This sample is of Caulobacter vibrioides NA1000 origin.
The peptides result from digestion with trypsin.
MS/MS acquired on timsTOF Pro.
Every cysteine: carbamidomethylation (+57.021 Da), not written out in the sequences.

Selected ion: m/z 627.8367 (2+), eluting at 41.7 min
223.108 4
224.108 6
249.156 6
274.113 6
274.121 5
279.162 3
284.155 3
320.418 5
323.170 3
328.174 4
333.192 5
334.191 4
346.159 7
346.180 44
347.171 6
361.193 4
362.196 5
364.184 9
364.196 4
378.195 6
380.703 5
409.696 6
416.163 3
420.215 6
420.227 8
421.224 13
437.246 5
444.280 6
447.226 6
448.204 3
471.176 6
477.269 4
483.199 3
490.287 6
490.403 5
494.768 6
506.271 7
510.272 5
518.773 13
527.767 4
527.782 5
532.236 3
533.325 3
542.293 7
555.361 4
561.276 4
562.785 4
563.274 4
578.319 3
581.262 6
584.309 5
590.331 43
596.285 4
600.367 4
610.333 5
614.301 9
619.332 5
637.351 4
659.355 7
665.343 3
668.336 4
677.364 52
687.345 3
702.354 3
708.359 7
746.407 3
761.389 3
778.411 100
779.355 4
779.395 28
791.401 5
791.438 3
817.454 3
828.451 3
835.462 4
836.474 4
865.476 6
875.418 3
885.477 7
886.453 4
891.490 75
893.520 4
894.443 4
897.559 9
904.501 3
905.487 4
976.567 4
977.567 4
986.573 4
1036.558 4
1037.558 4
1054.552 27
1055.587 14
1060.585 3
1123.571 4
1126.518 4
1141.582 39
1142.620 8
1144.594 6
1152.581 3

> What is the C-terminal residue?
Lysine, K.

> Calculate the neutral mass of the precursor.
Take the m/z, subtract 1.00728, multiply what remains by 2, and you get 1253.659 Da.

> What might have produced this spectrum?
LSYLTSGLSWK 99%

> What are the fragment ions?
{"y2": 333.192, "y3": 420.227, "y5": 590.331, "y6": 677.364, "y7": 778.411, "y8": 891.490, "y9": 1054.552, "y9++": 527.782, "y10": 1141.582, "b3": 364.184, "b4": 477.269, "b5": 578.319, "b6": 665.343, "b8": 835.462, "y6-H2O": 659.355, "y7-NH3": 761.389, "y7-H2O++": 380.703, "y8-H2O++": 437.246, "y9-H2O": 1036.558, "y9-H2O++": 518.773, "y10-H2O": 1123.571, "y10-NH3++": 562.785, "b3-H2O": 346.180, "b8-H2O": 817.454, "a6": 637.351, "precursor-NH3++": 619.332, "internal-SW": 274.121, "y9-H2O M+1": 1037.558}

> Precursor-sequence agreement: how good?
The m/z should be 627.8401 in theory, so the error is -5.4 ppm.

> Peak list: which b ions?
b3, b4, b5, b6 and b8.